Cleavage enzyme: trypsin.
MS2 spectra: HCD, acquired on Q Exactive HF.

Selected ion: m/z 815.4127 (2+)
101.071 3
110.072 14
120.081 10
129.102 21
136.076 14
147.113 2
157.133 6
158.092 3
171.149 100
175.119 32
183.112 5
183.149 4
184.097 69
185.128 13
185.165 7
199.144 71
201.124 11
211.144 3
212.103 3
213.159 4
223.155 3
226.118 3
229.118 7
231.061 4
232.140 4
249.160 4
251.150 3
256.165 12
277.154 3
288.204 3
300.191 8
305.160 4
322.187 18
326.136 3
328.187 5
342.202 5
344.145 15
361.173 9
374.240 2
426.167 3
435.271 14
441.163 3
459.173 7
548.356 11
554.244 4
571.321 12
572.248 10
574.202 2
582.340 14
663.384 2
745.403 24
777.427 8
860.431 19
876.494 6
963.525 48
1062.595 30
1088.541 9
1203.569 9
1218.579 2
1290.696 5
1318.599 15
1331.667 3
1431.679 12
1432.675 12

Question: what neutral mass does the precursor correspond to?
By the relation M = (m/z − 1.00728) × 2, M is 1628.811 Da.

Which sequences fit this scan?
{"VVLDDK[Succinyl]DYFLFR": "99%"}

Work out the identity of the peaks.
y1 at 175.119, y2 at 322.187, y3 at 435.271, y4 at 582.340, y5 at 745.403, y6 at 860.431, y7 at 1088.541, y8 at 1203.569, y9 at 1318.599, y10 at 1431.679, b2 at 199.144, y1-NH3 at 158.092, y2-NH3 at 305.160, a2 at 171.149, VL-CO internal at 185.165, LD-CO internal at 201.124, VL internal at 213.159, LD internal at 229.118, DD internal at 231.061, VLD internal at 328.187, DK[Succinyl] internal at 344.145, DYF internal at 426.167, DDK[Succinyl] internal at 459.173, DDK[Succinyl]D internal at 574.202, imm. F at 120.081, imm. Y at 136.076, y10 13C at 1432.675

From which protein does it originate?
10 kDa heat shock protein, mitochondrial (Hspe1, Q64433), residues 81 to 92; it is shared, with other genes numbering 1.